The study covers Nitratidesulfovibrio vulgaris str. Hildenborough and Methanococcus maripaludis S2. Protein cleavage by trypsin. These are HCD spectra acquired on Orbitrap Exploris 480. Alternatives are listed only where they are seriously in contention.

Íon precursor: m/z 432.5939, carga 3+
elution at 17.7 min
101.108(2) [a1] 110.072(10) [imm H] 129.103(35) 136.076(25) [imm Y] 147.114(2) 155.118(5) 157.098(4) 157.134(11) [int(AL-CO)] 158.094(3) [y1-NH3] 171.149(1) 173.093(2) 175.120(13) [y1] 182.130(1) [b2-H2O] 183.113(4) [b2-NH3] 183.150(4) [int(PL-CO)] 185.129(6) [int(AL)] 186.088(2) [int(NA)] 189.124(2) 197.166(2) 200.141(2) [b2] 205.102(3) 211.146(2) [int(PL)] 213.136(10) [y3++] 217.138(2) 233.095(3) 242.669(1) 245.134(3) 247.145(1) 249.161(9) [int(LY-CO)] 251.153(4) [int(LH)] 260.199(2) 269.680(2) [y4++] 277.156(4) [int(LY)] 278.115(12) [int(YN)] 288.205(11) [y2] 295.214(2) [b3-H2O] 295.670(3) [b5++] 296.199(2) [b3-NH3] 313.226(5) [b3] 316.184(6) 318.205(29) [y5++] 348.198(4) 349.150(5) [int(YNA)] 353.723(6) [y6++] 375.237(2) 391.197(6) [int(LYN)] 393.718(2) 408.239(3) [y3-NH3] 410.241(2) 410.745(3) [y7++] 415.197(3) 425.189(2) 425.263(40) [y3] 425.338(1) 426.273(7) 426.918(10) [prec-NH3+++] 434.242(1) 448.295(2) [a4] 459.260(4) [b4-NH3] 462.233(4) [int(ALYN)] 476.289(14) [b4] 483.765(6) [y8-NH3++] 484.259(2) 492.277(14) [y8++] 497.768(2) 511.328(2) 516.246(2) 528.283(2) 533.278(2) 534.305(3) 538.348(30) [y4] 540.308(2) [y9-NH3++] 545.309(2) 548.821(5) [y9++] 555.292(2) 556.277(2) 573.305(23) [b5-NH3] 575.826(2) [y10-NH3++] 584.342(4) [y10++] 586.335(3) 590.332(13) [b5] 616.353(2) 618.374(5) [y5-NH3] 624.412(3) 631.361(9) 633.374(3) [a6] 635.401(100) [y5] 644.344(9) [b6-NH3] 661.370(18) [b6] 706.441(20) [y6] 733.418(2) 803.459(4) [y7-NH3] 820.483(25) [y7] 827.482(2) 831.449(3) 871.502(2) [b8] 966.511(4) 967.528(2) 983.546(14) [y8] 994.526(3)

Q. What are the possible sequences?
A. KALYNAPLHLR
Probability: 99%